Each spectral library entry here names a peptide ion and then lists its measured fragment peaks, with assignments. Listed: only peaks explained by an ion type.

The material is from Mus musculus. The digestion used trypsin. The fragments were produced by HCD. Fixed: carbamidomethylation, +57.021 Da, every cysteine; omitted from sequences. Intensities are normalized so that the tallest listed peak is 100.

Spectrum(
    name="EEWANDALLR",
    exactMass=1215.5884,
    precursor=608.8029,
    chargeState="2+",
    peaks=[(159.092,63,"W immonium"),(175.119,17,"y1"),(231.098,16,"a2"),(241.082,12,"b2-H2O"),(259.093,11,"b2"),(301.116,11,"AND internal"),(401.287,17,"y3"),(427.164,13,"b3-H2O"),(472.323,29,"y4"),(587.354,25,"y5"),(684.364,9,"y6-NH3"),(701.396,58,"y6"),(755.412,14,"y7-NH3"),(772.431,100,"y7"),(958.514,45,"y8")]
)
Match probability: 99%

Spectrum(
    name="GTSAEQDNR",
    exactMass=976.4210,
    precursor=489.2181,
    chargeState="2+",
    peaks=[(131.081,49,"a2"),(158.092,26,"y1-NH3"),(159.076,29,"b2"),(175.119,34,"y1"),(228.097,30,"b3-H2O"),(272.134,25,"y2-NH3"),(289.161,60,"y2"),(404.190,20,"y3"),(515.224,19,"y4-NH3"),(532.249,76,"y4"),(643.286,17,"y5-H2O"),(661.288,100,"y5"),(732.327,46,"y6"),(819.366,82,"y7")]
)
Match probability: 99%

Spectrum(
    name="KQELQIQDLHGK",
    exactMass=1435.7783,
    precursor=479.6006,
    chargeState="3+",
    peaks=[(129.102,40,"y1-H2O"),(186.124,13,"y2-H2O"),(195.088,25,"HG internal"),(204.135,47,"y2"),(239.150,10,"b2-H2O"),(240.099,24,"QE-H2O internal"),(240.134,19,"b2-NH3"),(242.149,25,"LQ internal"),(251.151,15,"LH internal"),(257.160,16,"b2"),(258.107,16,"QE internal"),(323.183,18,"y3-H2O"),(340.176,12,"y6-H2O++"),(340.669,14,"y6-NH3++"),(341.193,100,"y3"),(353.182,20,"QEL-H2O internal"),(357.178,18,"IQD internal"),(366.177,25,"DLH internal"),(368.195,24,"b3-H2O"),(369.183,17,"b3-NH3"),(371.193,34,"QEL internal"),(386.203,53,"b3"),(454.281,62,"y4"),(481.276,17,"b4-H2O"),(482.263,28,"b4-NH3"),(494.237,20,"QDLH internal"),(499.292,82,"b4"),(569.305,90,"y5"),(609.335,13,"b5-H2O"),(610.323,38,"b5-NH3"),(627.350,68,"b5"),(679.353,34,"y6-H2O"),(680.339,93,"y6-NH3"),(697.360,74,"y6"),(740.436,14,"b6"),(810.442,43,"y7")]
)
Match probability: 99%

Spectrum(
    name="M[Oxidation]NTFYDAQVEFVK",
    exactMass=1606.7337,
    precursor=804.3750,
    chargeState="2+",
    peaks=[(120.081,22,"F immonium"),(245.060,36,"b2-NH3"),(262.086,100,"b2"),(345.122,29,"b3-H2O"),(363.134,45,"b3"),(393.250,32,"y3"),(522.296,37,"y4"),(820.450,52,"y7"),(935.485,32,"y8"),(1098.549,94,"y9"),(1245.607,43,"y10")]
)
Match probability: 99%